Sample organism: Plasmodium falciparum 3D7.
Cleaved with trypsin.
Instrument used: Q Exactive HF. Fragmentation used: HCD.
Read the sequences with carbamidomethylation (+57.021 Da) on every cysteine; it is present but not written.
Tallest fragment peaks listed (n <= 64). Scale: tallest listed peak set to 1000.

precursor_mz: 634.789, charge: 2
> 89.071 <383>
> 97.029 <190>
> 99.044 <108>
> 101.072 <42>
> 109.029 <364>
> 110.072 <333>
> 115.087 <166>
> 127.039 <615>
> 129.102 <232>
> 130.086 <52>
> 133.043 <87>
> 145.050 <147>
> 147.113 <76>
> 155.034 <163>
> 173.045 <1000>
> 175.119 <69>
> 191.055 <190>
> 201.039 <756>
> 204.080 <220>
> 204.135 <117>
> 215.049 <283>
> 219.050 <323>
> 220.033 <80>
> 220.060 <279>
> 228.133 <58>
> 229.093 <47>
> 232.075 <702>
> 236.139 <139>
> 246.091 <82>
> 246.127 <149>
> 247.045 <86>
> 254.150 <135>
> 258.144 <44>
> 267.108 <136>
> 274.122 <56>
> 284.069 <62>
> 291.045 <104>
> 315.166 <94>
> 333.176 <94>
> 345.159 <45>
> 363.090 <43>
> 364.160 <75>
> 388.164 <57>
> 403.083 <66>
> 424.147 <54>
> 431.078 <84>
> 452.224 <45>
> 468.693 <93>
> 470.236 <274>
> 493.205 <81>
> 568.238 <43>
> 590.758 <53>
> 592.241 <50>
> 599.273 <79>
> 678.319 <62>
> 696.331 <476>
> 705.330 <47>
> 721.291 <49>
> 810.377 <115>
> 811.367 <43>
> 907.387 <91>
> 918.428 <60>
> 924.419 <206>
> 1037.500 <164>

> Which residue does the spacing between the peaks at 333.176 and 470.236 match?
Subtraction gives 137.060, which matches the residue mass of histidine (H) (137.059).

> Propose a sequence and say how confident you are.
1. ACLNNPEHEGK, 0.99

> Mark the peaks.
147.113 is y1, 204.135 is y2, 333.176 is y3, 470.236 is y4, 599.273 is y5, 696.331 is y6, 810.377 is y7, 924.419 is y8, 1037.500 is y9, 232.075 is b2, 345.159 is b3, 129.102 is y1-H2O, 130.086 is y1-NH3, 315.166 is y3-H2O, 452.224 is y4-H2O, 678.319 is y6-H2O, 907.387 is y8-NH3, 590.758 is y10-NH3++, 204.080 is a2, 364.160 is internal PEH, 388.164 is internal CLN, 493.205 is internal PEHE, 110.072 is immonium H, 133.043 is immonium C(cam)

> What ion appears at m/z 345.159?
The identity of the m/z 345.159 peak is b3: the first 3 residues (ACL), charge 1+.

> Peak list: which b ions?
b2 and b3.

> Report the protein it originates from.
Nucleoplasmin-like domain-containing protein (PF3D7_0813300, C0H4U4), residues 29 to 39.

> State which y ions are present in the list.
y1, y2, y3, y4, y5, y6, y7, y8 and y9.